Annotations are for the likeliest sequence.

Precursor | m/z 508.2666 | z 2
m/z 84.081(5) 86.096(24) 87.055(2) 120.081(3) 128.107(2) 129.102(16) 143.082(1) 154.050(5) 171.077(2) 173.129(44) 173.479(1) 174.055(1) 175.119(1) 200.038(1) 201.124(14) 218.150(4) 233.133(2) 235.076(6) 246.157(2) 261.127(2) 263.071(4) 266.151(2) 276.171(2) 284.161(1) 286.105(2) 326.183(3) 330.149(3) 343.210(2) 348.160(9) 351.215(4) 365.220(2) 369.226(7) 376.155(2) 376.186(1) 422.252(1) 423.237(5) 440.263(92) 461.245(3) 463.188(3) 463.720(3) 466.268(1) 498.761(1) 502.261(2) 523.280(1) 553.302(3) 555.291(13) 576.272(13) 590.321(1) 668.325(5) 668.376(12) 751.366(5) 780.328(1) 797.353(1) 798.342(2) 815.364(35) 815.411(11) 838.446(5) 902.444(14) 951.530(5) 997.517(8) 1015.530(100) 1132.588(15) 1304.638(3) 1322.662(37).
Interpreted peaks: imm. L/I = 86.096, a2 = 173.129, b2 = 201.124, internal-M[Oxidation]I-CO = 233.133, internal-SM[Oxidation] = 235.076, y2 = 246.157, internal-M[Oxidation]I = 261.127, b3-CH4SO = 284.161, y3-NH3 = 326.183, b3-H2O = 330.149, y3 = 343.210, b3 = 348.160, internal-PPR = 351.215, internal-M[Oxidation]ID = 376.155, y4-H2O = 422.252, y4-NH3 = 423.237, y4 = 440.263, b4 = 461.245, y5 = 555.291, b5 = 576.272, y6 = 668.376, y7 = 815.411, y8-CH4SO = 838.446, y8 = 902.444, p = 1015.530
Best candidate: ISM[Oxidation]IDPPRA
Confidence: firm
Formula: C43H74N12O14S; Precursor mass error: +1.8 ppm; Matched intensity: 66%; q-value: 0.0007; Neutral mass: 1014.519 Da
Probable second peptide in the scan: SIM[Oxidation]DSTFKA (2+), giving y2 = 218.150, y3 = 365.220, b4 = 463.188, y4 = 466.268, y5 = 553.302, y6 = 668.325, b7 = 798.342, y7 = 815.364

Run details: The sample comes from Homo sapiens. Enzyme field: none; sample not digested. The instrument was Orbitrap Fusion.